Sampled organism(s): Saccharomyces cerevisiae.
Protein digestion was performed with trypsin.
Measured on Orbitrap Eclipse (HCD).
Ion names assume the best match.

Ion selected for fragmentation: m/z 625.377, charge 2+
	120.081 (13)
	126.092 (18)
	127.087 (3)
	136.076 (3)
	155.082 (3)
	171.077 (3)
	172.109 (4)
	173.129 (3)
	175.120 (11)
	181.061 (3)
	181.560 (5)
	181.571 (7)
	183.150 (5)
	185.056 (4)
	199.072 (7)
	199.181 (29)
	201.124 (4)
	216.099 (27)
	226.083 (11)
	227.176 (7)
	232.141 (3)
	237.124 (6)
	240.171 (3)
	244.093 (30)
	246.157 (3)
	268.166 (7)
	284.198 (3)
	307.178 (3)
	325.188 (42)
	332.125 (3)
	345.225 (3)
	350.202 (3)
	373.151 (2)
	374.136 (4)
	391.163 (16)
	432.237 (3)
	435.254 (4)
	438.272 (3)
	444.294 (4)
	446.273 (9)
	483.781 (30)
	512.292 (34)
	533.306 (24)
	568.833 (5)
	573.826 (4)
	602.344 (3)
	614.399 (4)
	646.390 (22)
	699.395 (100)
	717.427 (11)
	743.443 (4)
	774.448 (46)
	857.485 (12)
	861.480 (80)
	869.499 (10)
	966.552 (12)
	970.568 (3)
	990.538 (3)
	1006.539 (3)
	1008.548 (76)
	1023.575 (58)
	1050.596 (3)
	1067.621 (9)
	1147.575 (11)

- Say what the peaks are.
    126.092 imm. K(ac)-NH3
  175.120 y1
  199.181 a2
  227.176 b2
  246.157 y2
  268.166 int(IGP)
  284.198 b3
  325.188 int(GPK(ac))
  350.202 y5++
  432.237 y3
  435.254 y6++
  438.272 int(K(ac)PK(ac))
  483.781 y7++
  512.292 y8++
  568.833 y9++
  602.344 y4
  699.395 y5
  869.499 y6
  966.552 y7
  1023.575 y8

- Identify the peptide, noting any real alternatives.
  LIGPK(ac)PK(ac)WAR
Certainty: strong